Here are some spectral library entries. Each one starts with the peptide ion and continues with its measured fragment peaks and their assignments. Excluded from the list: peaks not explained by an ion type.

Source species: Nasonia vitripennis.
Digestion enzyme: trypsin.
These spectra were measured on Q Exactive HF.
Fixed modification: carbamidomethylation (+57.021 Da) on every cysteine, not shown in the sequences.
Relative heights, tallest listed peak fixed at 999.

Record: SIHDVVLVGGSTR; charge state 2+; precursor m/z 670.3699
1. 110.071(876) imm. H
2. 173.129(228) a(2)
3. 175.119(196) y(1)
4. 201.123(37) b(2)
5. 253.092(570) int(HD)
6. 320.170(315) b(3)-H2O
7. 338.181(439) b(3)
8. 352.161(234) int(HDV)
9. 451.228(149) int(HDVV)
10. 453.208(557) b(4)
11. 477.242(466) y(5)
12. 524.280(58) a(5)
13. 552.279(388) b(5)
14. 561.307(45) y(11)-H2O²⁺
15. 570.311(999) y(11)²⁺
16. 576.308(370) y(6)
17. 651.345(159) b(6)
18. 661.849(87) parent-NH3²⁺
19. 689.394(682) y(7)
20. 764.431(58) b(7)
21. 788.460(878) y(8)
22. 887.528(572) y(9)
23. 1002.556(945) y(10)
24. 1139.607(177) y(11)
Posterior probability: 0.99

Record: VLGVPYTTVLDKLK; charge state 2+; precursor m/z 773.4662
1. 129.102(275) y(1)-H2O
2. 136.075(150) imm. Y
3. 147.113(69) y(1)
4. 185.165(303) a(2)
5. 213.159(423) b(2)
6. 233.127(67) int(PY-CO)
7. 261.123(59) int(PY)
8. 270.181(925) b(3)
9. 341.254(453) a(4)
10. 369.249(120) b(4)
11. 580.339(66) y(10)-H2O²⁺
12. 589.345(371) y(10)²⁺
13. 616.405(52) y(5)
14. 917.566(100) y(8)
15. 1080.635(53) y(9)
16. 1177.681(999) y(10)
17. 1333.769(91) y(12)
Posterior probability: 0.99